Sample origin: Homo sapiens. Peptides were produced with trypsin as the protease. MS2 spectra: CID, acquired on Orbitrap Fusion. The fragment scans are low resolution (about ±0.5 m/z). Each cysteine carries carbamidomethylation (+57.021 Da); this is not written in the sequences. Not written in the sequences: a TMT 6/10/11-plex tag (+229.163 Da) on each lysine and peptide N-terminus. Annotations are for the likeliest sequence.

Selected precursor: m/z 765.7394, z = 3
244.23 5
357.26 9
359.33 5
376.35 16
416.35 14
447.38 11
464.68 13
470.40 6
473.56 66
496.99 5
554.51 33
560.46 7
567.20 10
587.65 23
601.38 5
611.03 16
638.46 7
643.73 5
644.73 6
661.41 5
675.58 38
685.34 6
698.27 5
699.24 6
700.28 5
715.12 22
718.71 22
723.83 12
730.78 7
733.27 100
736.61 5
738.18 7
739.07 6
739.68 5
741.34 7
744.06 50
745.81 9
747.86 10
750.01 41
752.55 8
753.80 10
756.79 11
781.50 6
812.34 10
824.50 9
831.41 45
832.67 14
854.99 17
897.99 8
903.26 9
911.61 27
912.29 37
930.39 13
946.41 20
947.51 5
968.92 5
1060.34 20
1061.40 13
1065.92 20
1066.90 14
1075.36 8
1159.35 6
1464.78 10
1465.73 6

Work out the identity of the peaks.
- y1-NH3, 359.33
- y1, 376.35
- y5^2, 416.35
- y2, 473.56
- b8^2, 496.99
- b9^2, 554.51
- b3, 567.20
- y3, 587.65
- b10^2, 611.03
- b4, 638.46
- b11^2, 675.58
- b12-H2O^2, 723.83
- b12^2, 733.27
- y11^2, 736.61
- b13^2, 781.50
- b6, 824.50
- y5, 831.41
- b14^2, 854.99
- b15^2, 912.29
- y6, 946.41
- y6 isotope, 947.51
- b12, 1464.78
- b12 isotope, 1465.73

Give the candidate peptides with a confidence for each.
SHIAEGPADLEDPFNPK
Confidence: 0.99
Alternative assignments: none

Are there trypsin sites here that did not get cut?
Missed sites: 0.

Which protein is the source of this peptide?
Probable ATP-dependent RNA helicase DDX28 (DDX28, Q9NUL7), residues 307 to 323.

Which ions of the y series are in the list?
y1, y2, y3, y5, y6 and y11.